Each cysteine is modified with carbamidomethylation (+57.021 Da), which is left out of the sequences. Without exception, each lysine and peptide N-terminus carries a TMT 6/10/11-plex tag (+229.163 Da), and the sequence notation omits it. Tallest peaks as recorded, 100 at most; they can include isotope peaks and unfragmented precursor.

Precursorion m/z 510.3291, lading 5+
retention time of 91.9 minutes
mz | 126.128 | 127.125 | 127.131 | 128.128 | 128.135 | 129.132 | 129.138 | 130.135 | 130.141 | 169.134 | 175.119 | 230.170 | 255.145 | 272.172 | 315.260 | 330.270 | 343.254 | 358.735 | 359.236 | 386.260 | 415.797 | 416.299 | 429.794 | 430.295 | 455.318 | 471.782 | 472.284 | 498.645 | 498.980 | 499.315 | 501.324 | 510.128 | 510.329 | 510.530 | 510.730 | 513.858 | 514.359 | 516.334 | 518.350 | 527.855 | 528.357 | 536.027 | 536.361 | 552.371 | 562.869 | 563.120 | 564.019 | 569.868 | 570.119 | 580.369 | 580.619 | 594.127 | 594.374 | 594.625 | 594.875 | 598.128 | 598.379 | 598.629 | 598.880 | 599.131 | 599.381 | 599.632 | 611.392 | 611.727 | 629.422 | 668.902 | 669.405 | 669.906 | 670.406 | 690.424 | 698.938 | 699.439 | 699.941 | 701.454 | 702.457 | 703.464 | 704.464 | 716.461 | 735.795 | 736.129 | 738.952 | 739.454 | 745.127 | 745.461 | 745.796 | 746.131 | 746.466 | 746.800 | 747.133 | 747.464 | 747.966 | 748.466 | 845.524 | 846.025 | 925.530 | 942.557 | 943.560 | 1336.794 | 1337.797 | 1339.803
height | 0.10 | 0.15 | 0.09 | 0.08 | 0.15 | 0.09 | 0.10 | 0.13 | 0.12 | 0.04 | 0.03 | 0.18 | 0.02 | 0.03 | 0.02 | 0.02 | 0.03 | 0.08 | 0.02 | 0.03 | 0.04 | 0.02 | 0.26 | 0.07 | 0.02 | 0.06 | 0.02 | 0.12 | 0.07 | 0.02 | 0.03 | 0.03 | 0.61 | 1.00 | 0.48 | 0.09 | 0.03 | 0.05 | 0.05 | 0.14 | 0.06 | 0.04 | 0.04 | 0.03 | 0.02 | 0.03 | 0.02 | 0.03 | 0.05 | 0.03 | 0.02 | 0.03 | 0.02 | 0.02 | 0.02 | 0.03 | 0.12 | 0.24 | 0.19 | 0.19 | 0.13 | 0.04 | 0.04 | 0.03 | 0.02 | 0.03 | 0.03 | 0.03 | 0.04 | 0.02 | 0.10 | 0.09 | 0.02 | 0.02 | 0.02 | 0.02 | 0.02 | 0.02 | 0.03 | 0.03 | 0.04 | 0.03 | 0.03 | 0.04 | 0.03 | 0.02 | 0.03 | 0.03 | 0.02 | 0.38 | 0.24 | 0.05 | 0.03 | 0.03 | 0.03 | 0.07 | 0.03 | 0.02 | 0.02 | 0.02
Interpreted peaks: y1+ 175.119, y2+ 272.172, y4+ 716.461, y4++ 358.735, y6+ 942.557, y6++ 471.782, y8++ 698.938, y9++ 747.464, y9+++ 498.645, y11++ 845.524, y11+++ 564.019, y14+++ 735.795, b1+ 343.254, b3+ 501.324, b4++ 429.794, b6++ 527.855, b9+++ 536.027, b11+++ 611.392, y2-NH3+ 255.145, y6-NH3+ 925.530, y8-NH3++ 690.424, y9-NH3++ 738.952, a1+ 315.260, p^5 510.329, internal-KP 455.318, internal-SAK 516.334, internal-PPK 552.371, tag ion 230.170, tag reporter 126.128, tag reporter 127.125, tag reporter 127.131, tag reporter 128.128, tag reporter 128.135, tag reporter 129.132, tag reporter 129.138, tag reporter 130.135, tag reporter 130.141, y4++ M+1 359.236, b4++ M+1 430.295, y6++ M+1 472.284, y9+++ M+1 498.980, y9+++ M+2 499.315, p^5 M+1 510.530, p^5 M+2 510.730, b6++ M+1 528.357, b9+++ M+1 536.361, b11+++ M+1 611.727, y8++ M+1 699.439, y8++ M+2 699.941, y14+++ M+1 736.129, y9-NH3++ M+1 739.454, y9++ M+1 747.966, y9++ M+2 748.466, y11++ M+1 846.025, y6+ M+1 943.560
What it could be: {"LSAKPVPPKPESKPR": "99%"}
Formula: C106[13C]16H207N25[15N]4O28
Explained intensity: 74%
Source protein: High mobility group nucleosome-binding domain-containing protein 3 (Hmgn3, Q9DCB1)
Precursor neutral mass: 2546.609 Da
Residues the ladder does not order: S2-A3, P5-V6, P8-K9, P10-E11, S12-K13

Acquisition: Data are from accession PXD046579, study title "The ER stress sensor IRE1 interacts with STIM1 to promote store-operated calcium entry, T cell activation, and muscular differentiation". The sample analysed here came from Mus musculus. The sample: strain: mouse embryonic fibroblasts; material: cells; medium: 25 mM glucose medium; extract: Fe-NTA phosphopeptide enrichment; mixed genotypes: IRE1 knockout and IRE1 knockout with IRE1-HA re-expression. Protein cleavage by trypsin. The mass spectrometer used was Orbitrap Fusion Lumos, with HCD as the fragmentation method.